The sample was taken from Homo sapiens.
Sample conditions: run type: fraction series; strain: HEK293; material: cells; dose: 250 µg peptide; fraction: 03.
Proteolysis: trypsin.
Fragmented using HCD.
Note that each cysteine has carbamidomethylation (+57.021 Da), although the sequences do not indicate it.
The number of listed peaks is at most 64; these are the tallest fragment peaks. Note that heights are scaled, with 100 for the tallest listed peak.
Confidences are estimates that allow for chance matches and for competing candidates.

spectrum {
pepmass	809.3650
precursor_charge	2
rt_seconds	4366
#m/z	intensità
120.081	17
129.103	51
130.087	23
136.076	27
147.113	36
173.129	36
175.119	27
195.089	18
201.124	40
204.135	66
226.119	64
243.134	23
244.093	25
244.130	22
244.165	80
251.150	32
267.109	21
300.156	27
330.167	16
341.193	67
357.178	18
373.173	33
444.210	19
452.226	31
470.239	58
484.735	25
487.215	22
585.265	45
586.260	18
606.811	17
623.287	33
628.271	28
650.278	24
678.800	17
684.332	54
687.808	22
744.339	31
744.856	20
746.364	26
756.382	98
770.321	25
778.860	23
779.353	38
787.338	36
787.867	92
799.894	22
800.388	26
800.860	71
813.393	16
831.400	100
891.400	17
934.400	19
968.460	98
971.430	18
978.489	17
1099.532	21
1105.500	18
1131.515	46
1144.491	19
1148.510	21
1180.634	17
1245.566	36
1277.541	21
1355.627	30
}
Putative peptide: (+43.01)-SLENYHFVDEHGK
P(correct): 99%
PTMs: carbamylation on the N-terminus
Calculated mass: 1616.7219 Da
Precursor error: -4.0 ppm
Protein match: Clathrin interactor 1 (CLINT1, Q14677)
Observed mass: 1616.715 Da
Stretches of unproven order: S1-L2
Fragment assignments: 147.113 -> y1+; 204.135 -> y2+; 341.193 -> y3+; 470.239 -> y4+; 585.265 -> y5+; 684.332 -> y6+; 831.400 -> y7+; 968.460 -> y8+; 484.735 -> y8++; 1131.515 -> y9+; 1245.566 -> y10+; 623.287 -> y10++; 687.808 -> y11++; 244.130 -> b2+; 373.173 -> b3+; 487.215 -> b4+; 650.278 -> b5+; 787.338 -> b6+; 934.400 -> b7+; 1148.510 -> b9+; 1277.541 -> b10+; 129.103 -> y1-H2O+; 130.087 -> y1-NH3+; 452.226 -> y4-H2O+; 813.393 -> y7-H2O+; 678.800 -> y11-H2O++; 226.119 -> b2-H2O+; 800.860 -> precursor-NH3++; 195.089 -> internal HG; 243.134 -> internal LE; 244.093 -> internal EN; 267.109 -> internal EH; 357.178 -> internal LEN; 120.081 -> Imm-F; 136.076 -> Imm-Y